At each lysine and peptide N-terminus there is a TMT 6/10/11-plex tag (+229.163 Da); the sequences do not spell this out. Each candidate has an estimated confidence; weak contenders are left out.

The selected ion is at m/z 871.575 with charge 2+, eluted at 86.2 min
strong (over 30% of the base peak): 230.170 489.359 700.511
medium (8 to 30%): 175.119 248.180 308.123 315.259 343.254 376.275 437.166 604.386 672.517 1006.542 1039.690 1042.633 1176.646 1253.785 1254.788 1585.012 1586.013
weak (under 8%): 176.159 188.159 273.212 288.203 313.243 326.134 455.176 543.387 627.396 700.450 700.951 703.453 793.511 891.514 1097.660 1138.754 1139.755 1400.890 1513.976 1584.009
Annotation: 230.170 -> intact tag, 489.359 -> y2, 700.511 -> b2, 376.275 -> y1, 1042.633 -> y7, 1254.788 -> b7 isotope, 672.517 -> a2, 1253.785 -> b7, 343.254 -> b1, 315.259 -> a1, 1039.690 -> b5, 604.386 -> y3, 703.453 -> y4, 700.951 -> y8²⁺ isotope, 627.396 -> b7²⁺, 700.450 -> y8²⁺, 1138.754 -> b6, 1139.755 -> b6 isotope
Possible identities:
1. LKPLEVDLK [near certain]
Molecular formula: C73[13C]12H147N14[15N]3O20; Theoretical neutral mass: 1741.1322 Da; Share of listed intensity explained: 69%; Bond coverage: 6 of 8; Protein: Transmembrane emp24 domain-containing protein bai (bai, Q8SXY6); Protein positions: 131-139; Residues the ladder does not order: P3-E5

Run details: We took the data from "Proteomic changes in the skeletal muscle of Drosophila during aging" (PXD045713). Sample organism: Drosophila melanogaster. Cleaved with trypsin. MS instrument: Orbitrap Fusion | fragmentation: HCD.